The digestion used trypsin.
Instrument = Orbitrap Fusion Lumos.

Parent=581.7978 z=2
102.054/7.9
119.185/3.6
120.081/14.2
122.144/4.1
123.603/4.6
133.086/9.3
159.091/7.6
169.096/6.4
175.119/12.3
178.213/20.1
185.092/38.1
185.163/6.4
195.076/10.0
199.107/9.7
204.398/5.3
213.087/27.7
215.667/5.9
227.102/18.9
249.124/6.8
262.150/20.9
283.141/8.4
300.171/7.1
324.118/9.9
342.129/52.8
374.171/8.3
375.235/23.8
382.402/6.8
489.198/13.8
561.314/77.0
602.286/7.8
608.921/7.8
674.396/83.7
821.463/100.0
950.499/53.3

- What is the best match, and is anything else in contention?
  1) DPEFLWLSR | 0.99

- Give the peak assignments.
  immonium E (102.054), immonium F (120.081), immonium W (159.091), y1 (175.119), a2 (185.092), b2-H2O (195.076), int PE-CO (199.107), b2 (213.087), int PE (227.102), y2 (262.150), int LW (300.171), b3-H2O (324.118), b3 (342.129), int PEF (374.171), y3 (375.235), b4 (489.198), y4 (561.314), b5 (602.286), y5 (674.396), y6 (821.463)